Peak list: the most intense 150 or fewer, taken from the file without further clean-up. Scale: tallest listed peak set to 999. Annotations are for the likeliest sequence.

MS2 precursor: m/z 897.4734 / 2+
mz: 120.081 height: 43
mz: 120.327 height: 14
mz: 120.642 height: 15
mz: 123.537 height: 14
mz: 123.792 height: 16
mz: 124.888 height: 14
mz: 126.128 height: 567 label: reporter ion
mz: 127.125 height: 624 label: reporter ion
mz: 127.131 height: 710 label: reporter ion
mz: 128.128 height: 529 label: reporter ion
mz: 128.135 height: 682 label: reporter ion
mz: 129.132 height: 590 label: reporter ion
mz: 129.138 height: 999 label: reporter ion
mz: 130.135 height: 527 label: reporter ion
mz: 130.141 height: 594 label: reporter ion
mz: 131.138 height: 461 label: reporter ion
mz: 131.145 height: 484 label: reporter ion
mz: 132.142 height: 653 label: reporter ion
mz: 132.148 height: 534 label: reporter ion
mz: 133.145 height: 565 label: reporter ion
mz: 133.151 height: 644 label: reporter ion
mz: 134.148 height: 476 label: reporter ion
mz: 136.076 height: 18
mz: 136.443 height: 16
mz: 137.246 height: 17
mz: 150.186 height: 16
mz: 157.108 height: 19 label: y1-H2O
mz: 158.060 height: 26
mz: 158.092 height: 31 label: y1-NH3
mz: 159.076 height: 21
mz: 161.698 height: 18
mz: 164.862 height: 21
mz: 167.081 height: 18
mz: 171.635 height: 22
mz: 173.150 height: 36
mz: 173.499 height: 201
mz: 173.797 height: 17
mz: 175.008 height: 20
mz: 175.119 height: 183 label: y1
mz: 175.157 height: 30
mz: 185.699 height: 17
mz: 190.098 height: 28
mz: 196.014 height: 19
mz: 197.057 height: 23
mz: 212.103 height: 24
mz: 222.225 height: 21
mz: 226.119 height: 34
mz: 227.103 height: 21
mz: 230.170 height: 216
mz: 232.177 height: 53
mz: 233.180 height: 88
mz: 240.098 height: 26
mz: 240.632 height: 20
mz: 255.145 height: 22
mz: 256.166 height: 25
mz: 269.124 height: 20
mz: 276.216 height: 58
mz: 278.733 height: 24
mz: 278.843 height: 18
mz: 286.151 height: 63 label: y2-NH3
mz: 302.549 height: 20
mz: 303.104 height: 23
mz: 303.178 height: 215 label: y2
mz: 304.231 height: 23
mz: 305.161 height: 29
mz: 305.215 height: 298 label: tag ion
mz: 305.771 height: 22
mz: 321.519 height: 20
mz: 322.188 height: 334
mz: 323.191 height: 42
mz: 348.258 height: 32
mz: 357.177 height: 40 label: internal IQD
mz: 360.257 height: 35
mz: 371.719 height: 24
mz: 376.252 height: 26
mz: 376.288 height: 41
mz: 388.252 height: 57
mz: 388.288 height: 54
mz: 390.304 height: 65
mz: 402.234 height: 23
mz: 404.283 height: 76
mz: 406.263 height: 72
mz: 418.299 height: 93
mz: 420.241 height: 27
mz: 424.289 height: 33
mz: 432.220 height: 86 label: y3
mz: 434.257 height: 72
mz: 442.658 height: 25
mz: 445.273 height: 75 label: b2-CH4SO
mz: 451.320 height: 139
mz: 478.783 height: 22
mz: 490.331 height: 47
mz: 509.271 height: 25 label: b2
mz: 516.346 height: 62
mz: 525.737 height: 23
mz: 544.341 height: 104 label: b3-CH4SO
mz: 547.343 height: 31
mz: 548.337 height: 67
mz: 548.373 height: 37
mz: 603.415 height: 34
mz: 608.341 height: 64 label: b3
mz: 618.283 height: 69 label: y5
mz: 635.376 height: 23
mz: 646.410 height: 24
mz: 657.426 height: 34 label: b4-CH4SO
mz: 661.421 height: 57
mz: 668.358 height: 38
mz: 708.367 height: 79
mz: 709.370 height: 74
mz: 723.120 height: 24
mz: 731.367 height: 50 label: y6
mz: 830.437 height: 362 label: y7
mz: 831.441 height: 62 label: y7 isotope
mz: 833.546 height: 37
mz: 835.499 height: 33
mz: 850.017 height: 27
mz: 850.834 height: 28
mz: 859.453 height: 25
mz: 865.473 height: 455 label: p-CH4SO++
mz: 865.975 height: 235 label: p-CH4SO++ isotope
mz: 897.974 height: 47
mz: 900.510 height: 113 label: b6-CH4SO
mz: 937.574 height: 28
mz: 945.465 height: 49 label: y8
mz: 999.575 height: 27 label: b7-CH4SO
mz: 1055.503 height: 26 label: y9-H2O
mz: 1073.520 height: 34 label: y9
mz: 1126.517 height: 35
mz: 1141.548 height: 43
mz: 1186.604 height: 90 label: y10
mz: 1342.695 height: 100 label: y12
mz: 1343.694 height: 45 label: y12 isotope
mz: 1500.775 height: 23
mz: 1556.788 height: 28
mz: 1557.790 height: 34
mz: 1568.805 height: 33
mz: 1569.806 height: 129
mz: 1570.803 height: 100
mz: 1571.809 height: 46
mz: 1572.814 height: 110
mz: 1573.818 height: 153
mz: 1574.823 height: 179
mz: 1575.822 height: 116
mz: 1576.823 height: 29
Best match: [TMTpro]-M[Oxidation]GVIQDVLGEEQR
ID confidence: high
Other possibilities: none found
Modified residues: a TMTpro tag on the N-terminus and oxidation on M1; Molecular formula: C69[13C]7H129N19[15N]2O26S; Precursor mass error: +0.5 ppm; Matched intensity: 73%; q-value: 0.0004

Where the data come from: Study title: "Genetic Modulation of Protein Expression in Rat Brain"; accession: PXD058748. The sample originates from Rattus norvegicus. Sample conditions: material: whole brain. Proteolysis was carried out with trypsin. These are HCD spectra acquired on Orbitrap Fusion.